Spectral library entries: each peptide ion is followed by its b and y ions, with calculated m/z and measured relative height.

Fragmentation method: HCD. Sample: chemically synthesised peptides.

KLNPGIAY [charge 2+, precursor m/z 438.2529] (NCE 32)
182.0812 999 y1+
242.1863 20 b2+
253.1183 310 y2+
255.6554 40 b5++
356.2292 200 b3+
510.3035 310 b5+
520.2766 60 y5+
623.3875 430 b6+
694.4246 190 b7+

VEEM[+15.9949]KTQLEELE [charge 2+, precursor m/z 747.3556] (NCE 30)
148.0604 729 y1+
229.1183 729 b2+
261.1445 999 y2+
358.1609 230 b3+
390.1871 80 y3+
431.7024 70 b7++
488.2444 110 b8++
505.1963 160 b4+
519.2297 80 y4+
552.7657 350 b9++
617.2870 370 b10++
633.2913 120 b5+
673.8290 60 b11++
734.3389 160 b6+
760.3723 30 y6+
862.3975 250 b7+
975.4816 210 b8+
989.5150 140 y8+
1104.5242 190 b9+
1136.5504 70 y9+
1233.5668 390 b10+
1265.5930 90 y10+

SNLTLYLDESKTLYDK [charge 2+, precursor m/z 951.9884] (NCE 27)
147.1128 170 y1+
202.0822 619 b2+
262.1397 240 y2+
315.1663 360 b3+
416.2140 480 b4+
425.2031 250 y3+
529.2980 200 b5+
538.2871 110 y4+
606.3113 70 y10++
639.3348 200 y5+
687.8430 80 y11++
692.3614 160 b6+
744.3850 210 y12++
767.4298 110 y6+
794.9089 310 y13++
805.4454 100 b7+
851.4509 140 y14++
854.4618 190 y7+
908.4724 50 y15++
920.4724 110 b8+
983.5044 250 y8+
1049.5150 40 b9+
1098.5314 649 y9+
1136.5470 40 b10+
1211.6154 669 y10+
1365.6897 50 b12+
1374.6787 999 y11+
1478.7737 60 b13+
1487.7628 410 y12+
1588.8104 310 y13+
1641.8370 50 b14+
1756.8640 50 b15+

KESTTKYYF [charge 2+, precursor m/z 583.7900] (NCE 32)
166.0863 488 y1+
258.1448 200 b2+
329.1496 999 y2+
345.1768 67 b3+
411.7053 44 y6++
419.7189 311 b7++
446.2245 67 b4+
455.2213 67 y7++
501.2505 577 b8++
547.2722 266 b5+
620.3079 222 y4+
675.3672 688 b6+
721.3555 178 y5+
822.4033 155 y6+
838.4305 755 b7+
909.4352 555 y7+
1001.4938 200 b8+
1038.4779 422 y8+

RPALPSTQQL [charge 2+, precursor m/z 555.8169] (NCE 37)
132.1019 140 y1+
254.1611 50 b2+
260.1605 100 y2+
268.1712 50 b5++
325.1983 130 b3+
438.2823 999 b4+
490.2696 10 b9++
535.3351 30 b5+
622.3671 370 b6+
673.3515 30 y6+
723.4148 370 b7+
851.4734 400 b8+
979.5320 50 b9+

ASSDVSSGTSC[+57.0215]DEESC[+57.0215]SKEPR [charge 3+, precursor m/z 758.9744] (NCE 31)
159.0764 170 b2+
175.1190 30 y1+
246.1084 20 b3+
272.1717 490 y2+
361.1354 230 b4+
401.2143 120 y3+
432.2056 110 y7++
460.2038 70 b5+
496.7269 10 y8++
529.3093 30 y4+
547.2358 20 b6+
561.2482 30 y9++
616.3413 80 y5+
618.7617 20 y10++
698.7770 110 y11++
742.2930 230 y12++
776.3719 90 y6+
792.8169 130 y13++
821.3276 400 y14++
863.4040 180 y7+
864.8436 470 y15++
908.3596 999 y16++
957.8939 150 y17++
992.4466 120 y8+
1015.4073 90 y18++
1058.9233 110 y19++
1102.4393 10 y20++
1121.4891 120 y9+
1236.5161 120 y10+
1396.5468 80 y11+
1483.5787 70 y12+
1584.6265 20 y13+
1641.6479 20 y14+